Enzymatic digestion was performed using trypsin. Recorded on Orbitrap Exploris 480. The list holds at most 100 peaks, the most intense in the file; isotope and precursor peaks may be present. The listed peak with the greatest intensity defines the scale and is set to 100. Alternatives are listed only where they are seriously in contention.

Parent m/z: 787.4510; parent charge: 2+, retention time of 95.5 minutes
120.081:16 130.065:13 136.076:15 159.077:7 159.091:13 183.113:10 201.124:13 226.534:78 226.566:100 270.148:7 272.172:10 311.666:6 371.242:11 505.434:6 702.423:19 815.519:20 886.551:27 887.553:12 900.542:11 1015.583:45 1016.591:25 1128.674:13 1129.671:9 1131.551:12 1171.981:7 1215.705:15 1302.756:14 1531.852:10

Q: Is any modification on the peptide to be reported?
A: No modifications to list.

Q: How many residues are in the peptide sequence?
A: Residues: 15.

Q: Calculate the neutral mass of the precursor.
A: It is 1572.887 Da, since (m/z − 1.00728) × 2 gives that value.

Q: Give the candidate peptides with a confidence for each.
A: LSASSIEAIAFIVPR, 99%

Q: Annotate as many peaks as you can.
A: 120.081 = imm(F), 159.077 = SA internal, 183.113 = b2-H2O, 201.124 = b2, 272.172 = y2, 371.242 = y3, 702.423 = y6, 815.519 = y7, 886.551 = y8, 887.553 = y8 M+1, 1015.583 = y9, 1016.591 = y9 M+1, 1128.674 = y10, 1129.671 = y10 M+1, 1215.705 = y11, 1302.756 = y12

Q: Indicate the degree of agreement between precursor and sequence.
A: The error is -0.1 ppm relative to the theoretical m/z of 787.4510.

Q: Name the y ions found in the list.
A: y2, y3, y6, y7, y8, y9, y10, y11 and y12.